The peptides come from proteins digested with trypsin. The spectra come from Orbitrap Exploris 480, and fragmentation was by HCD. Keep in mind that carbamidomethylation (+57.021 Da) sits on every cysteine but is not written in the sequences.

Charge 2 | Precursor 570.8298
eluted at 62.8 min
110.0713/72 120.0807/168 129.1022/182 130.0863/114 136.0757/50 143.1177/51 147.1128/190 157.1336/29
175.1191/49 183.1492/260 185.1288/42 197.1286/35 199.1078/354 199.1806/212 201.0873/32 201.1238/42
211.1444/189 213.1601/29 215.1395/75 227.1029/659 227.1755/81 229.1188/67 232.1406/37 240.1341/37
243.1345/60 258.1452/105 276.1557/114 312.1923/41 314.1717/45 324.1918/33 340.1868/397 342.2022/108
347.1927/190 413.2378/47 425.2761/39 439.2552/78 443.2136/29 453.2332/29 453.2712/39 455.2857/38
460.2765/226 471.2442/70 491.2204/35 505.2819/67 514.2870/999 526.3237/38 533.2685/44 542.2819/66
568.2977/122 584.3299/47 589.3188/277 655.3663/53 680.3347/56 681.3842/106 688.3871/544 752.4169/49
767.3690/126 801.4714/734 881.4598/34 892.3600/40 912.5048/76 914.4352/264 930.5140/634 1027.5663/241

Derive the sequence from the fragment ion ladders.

The 2+ precursor at m/z 570.8298 corresponds to a neutral mass of 1139.645 Da.

We read the y series from the C-terminus, starting from water plus a proton (19.018):
y1 147.1128: +128.0950 = K
y2 276.1557: +129.0429 = E
y3 347.1927: +71.0370 = A
y4 460.2765: +113.0838 = L/I
y5 589.3188: +129.0423 = E
y6 688.3871: +99.0683 = V
y7 801.4714: +113.0843 = L/I
y8 930.5140: +129.0426 = E
y9 1027.5663: +97.0523 = P
MH+ - last y ion: 113.09 = L/I

b series, N-terminal end first, starting from the mass of a proton (1.007):
b2 211.1444: +210.1371 = possibly L/I + P
b3 340.1868: +129.0424 = E
b4 453.2712: +113.0844 = L/I
b6 681.3842: +228.1130 = possibly D + L/I, or E + V, or M + P

Assigned peptide LPEIVELAEK, theoretical mass 1139.644 Da. The steps do not tell L from I, so the letters chosen there are not shown by the ladders.

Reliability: almost certain
Matched peaks: 129.1022 (y1-18) | 130.0863 (y1-17) | 147.1128 (y1) | 157.1336 (LA-28 internal) | 183.1492 (a2) | 185.1288 (LA internal) | 199.1078 (PE-28 internal) | 201.0873 (AE internal) | 201.1238 (VE-28 internal) | 211.1444 (b2) | 213.1601 (IV internal) | 215.1395 (EI-28 internal) | 227.1029 (PE internal) | 229.1188 (VE internal) | 243.1345 (EI internal) | 258.1452 (y2-18) | 276.1557 (y2) | 312.1923 (a3) | 314.1717 (ELA internal) | 324.1918 (EIV-18 internal) | 340.1868 (b3) | 342.2022 (EIV internal) | 347.1927 (y3) | 413.2378 (VELA internal) | 425.2761 (a4) | 439.2552 (PEIV internal) | 443.2136 (ELAE internal) | 453.2712 (b4) | 455.2857 (IVEL internal) | 460.2765 (y4) | 471.2442 (EIVE internal) | 505.2819 (y9-18^2) | 514.2870 (y9^2) | 568.2977 (PEIVE internal) | 589.3188 (y5) | 681.3842 (b6) | 688.3871 (y6) | 801.4714 (y7) | 912.5048 (y8-18) | 930.5140 (y8) | 1027.5663 (y9)